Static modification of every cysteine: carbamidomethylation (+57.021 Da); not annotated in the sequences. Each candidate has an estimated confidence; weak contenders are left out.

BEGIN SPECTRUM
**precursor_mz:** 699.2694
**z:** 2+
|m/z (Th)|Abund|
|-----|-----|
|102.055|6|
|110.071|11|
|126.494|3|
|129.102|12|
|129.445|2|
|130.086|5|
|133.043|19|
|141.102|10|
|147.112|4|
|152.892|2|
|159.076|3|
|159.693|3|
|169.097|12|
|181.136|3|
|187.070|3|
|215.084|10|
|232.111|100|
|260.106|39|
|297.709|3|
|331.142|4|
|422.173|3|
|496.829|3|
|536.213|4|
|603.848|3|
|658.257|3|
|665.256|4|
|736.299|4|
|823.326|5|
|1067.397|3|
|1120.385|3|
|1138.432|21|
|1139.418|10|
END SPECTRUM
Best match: CVADESAENCDK - 99%
Modifications: only the fixed ones
Elemental formula: C52H84N16O25S2
Calculated mass: 1396.5235 Da
Precursor error: +0.5 ppm
Explained intensity: 75%
Cleavages seen: 8 of 11
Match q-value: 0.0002
Taxon: Homo sapiens
Residues the ladder does not order: C1-V2, D4-E5, C10-D11
Identified fragments: 102.055 [imm E], 129.102 [y1-H2O], 130.086 [y1-NH3], 133.043 [a1], 147.112 [y1], 159.076 [internal SA], 187.070 [internal AD], 232.111 [a2], 260.106 [b2], 331.142 [b3], 422.173 [y3], 536.213 [y4], 665.256 [y5], 736.299 [y6], 823.326 [y7], 1067.397 [y9], 1138.432 [y10]

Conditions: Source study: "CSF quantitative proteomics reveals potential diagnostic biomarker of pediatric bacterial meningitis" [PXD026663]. Species of origin: Homo sapiens. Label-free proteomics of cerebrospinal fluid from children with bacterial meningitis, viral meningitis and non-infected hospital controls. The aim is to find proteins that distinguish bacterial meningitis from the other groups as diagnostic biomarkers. The sample: material: cerebrospinal fluid. The proteins had been digested by trypsin. Instrument used: Q Exactive. Peaks come from MaxQuant's processed lists, in which most multiply charged fragments are given as 1+.